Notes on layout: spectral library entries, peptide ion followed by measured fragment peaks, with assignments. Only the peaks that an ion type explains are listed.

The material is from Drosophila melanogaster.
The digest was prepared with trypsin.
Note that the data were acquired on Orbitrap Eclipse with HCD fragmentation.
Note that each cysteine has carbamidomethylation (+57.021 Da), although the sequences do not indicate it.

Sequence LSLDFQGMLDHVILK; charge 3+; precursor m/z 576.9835
  147.112/447 y1
  173.128/920 a2
  183.112/180 b2-H2O
  201.123/695 b2
  260.197/326 y2
  316.150/374 int SLD
  373.281/179 y3
  465.244/113 int LDHV
  513.294/107 y9++
  568.317/102 y10-H2O++
  568.814/287 y10-NH3++
  609.408/309 y5
  650.857/251 y11++
  708.370/229 y12++
  724.435/243 y6
  764.913/130 y13++
  765.415/176 y13++ 13C
  808.429/146 y14++
  837.516/333 y7
  968.553/163 y8
  1025.579/999 y9
  1136.618/186 y10-NH3
  1153.637/205 y10
  1154.637/243 y10 13C
Assignment confidence: secure, 99%

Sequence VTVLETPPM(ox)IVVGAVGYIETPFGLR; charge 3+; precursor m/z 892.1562
  173.128/89 a2
  175.119/111 y1
  183.112/87 b2-H2O
  201.123/108 b2
  243.133/72 int LE
  282.181/273 b3-H2O
  300.192/98 b3
  342.147/106 int PPM(ox)
  346.175/105 int TPF
  443.248/95 int TVLE
  455.231/141 int PPM(ox)I
  542.317/126 b5
  554.300/205 int PPM(ox)IV
  589.345/253 y5
  625.357/78 b6-H2O
  643.366/82 b6
  653.369/158 int PPM(ox)IVV
  690.392/300 y6
  819.435/375 y7
  932.517/254 y8
  984.509/166 b9
  1016.545/85 y19++
  1095.576/221 y9
  1097.588/218 b10
  1152.601/999 y10
  1251.666/99 y11
  1252.669/137 y11 13C
  1322.714/70 y12
  1379.728/287 y13
  1478.800/171 y14
  1479.793/174 y14 13C
Assignment confidence: probable, 95%